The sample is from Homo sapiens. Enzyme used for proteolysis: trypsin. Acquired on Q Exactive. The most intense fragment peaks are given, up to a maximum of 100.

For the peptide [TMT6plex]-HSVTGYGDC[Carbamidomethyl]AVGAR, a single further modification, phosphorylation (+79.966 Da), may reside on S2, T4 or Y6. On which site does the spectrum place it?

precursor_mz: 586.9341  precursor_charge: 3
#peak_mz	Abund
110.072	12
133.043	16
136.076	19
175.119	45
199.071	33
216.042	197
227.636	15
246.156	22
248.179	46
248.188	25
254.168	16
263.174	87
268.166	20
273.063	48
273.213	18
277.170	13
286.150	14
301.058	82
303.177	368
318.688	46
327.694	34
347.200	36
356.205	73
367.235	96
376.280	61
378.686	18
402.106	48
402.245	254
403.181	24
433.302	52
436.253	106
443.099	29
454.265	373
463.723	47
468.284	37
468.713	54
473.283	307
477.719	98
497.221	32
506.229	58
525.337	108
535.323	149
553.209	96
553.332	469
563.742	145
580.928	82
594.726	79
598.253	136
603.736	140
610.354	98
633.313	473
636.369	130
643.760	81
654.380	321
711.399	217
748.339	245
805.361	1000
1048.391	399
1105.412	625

Y6 bears the modification, and the peptide is [TMT6plex]-HSVTGY[Phospho]GDC[Carbamidomethyl]AVGAR. Agreement with b4 at 654.380, y9 at 1048.391 and y10 at 1105.412 is found for Y6 but not for T4. A modification at Y6 accounts for b3 at 553.332, y9 at 1048.391 and y10 at 1105.412, whereas one at S2 does not.

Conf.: almost certain, 99%
Assigned peaks:
110.072: Imm-H
133.043: Imm-C(cam)
136.076: Imm-Y
175.119: y1
216.042: Imm-Y(ph)
227.636: b2 2+
246.156: y2
268.166: b3-H2O 2+
273.063: internal GY[Phospho]-CO
277.170: b3 2+
286.150: y3-NH3
301.058: internal GY[Phospho]
303.177: y3
318.688: b4-H2O 2+
327.694: b4 2+
347.200: b5-H2O 2+
356.205: b5 2+
367.235: b1
402.106: internal TGY[Phospho]
402.245: y4
403.181: y8 2+
436.253: b2-H2O
454.265: b2
468.713: b6-H2O 2+
473.283: y5
477.719: b6 2+
497.221: b7-H2O 2+
506.229: b7 2+
525.337: a3
535.323: b3-H2O
553.209: y10 2+
553.332: b3
563.742: b8 2+
580.928: p-H2O 3+
594.726: y11-H2O 2+
603.736: y11 2+
633.313: y6
636.369: b4-H2O
643.760: b9 2+
654.380: b4
711.399: b5
748.339: y7
805.361: y8
1048.391: y9
1105.412: y10